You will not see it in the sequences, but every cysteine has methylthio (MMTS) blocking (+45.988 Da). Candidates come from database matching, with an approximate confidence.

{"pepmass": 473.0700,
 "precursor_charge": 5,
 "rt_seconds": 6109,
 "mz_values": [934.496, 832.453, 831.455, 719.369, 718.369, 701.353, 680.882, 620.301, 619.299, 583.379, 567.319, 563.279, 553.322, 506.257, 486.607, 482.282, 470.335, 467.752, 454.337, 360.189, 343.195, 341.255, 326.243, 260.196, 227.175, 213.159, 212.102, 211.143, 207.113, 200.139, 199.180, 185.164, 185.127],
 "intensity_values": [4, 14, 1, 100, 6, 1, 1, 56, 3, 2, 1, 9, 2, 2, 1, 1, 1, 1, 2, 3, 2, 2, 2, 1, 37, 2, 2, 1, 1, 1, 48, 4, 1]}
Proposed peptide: KVIIEFSSPNIAKPFHAGHLR (very likely, 90%)
Formula: C110H173N31O27; Theoretical neutral mass: 2360.3117 Da; Error: +0.8 ppm; Share of listed intensity explained: 6%; Bond coverage: 9 of 20; Source protein: Arginine--tRNA ligase, cytoplasmic (YDR341C, Q05506); Organism: Saccharomyces cerevisiae; Observed mass: 2360.314 Da; Residues whose order the peaks leave open: K1-I3, F6-S8, N10-I11, A12-K13, P14-H16, G18-R21
Annotated peaks: [(211.14, "b2-NH3+"), (341.26, "b3+"), (454.34, "b4+"), (467.75, "y8++"), (482.28, "y4+"), (486.61, "y13+++"), (553.32, "y5+"), (567.32, "y10++"), (583.38, "b5+"), (680.88, "y12++"), (934.50, "y8+")]

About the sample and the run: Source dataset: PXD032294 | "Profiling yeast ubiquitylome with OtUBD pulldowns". Biological source: Saccharomyces cerevisiae. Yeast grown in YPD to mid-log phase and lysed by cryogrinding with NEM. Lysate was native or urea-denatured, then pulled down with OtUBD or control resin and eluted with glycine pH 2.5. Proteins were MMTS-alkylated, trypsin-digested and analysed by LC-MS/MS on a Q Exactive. Sample details: material: whole cell lysate, affinity pulldown eluate; medium: YPD; time: mid-exponential phase. Digest: trypsin. Measurements were performed with Q Exactive as the instrument.